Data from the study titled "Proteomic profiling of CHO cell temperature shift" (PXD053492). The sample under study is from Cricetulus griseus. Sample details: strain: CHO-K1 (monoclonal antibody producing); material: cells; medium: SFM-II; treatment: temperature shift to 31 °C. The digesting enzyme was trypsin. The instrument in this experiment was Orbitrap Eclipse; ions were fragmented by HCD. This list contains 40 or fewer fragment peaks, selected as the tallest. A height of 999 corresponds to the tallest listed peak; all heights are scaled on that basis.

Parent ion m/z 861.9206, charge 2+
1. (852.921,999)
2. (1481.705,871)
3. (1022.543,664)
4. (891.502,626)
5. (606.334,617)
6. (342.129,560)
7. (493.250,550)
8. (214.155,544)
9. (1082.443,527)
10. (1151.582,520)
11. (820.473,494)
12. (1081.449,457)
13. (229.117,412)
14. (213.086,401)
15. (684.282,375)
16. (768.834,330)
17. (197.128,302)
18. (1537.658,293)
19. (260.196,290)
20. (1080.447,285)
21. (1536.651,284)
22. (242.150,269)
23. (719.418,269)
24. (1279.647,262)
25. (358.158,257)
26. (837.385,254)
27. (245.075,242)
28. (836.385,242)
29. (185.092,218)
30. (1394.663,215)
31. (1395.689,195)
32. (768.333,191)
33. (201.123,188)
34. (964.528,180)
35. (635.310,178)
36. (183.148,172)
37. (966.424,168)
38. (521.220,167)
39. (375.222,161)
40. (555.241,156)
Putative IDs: {"QLSDQEMATILGFNR": 0.99}
Chemical formula: C73H119N21O25S; Mass error: -8.1 ppm; Protein: Aldose reductase-related protein 2 (AKR1B8, O08782); Taxon: Cricetulus griseus; Observed mass: 1721.827 Da
Fragment ions: internal LS 201.123, a2 214.155, b2 242.150, y4 493.250, b5-NH3 555.241, y5 606.334, b6-NH3 684.282, y6 719.418, y7 820.473, precursor-H2O^2+ 852.921, y8 891.502, y9 1022.543, y10 1151.582, y11 1279.647, y12 1394.663, y13 1481.705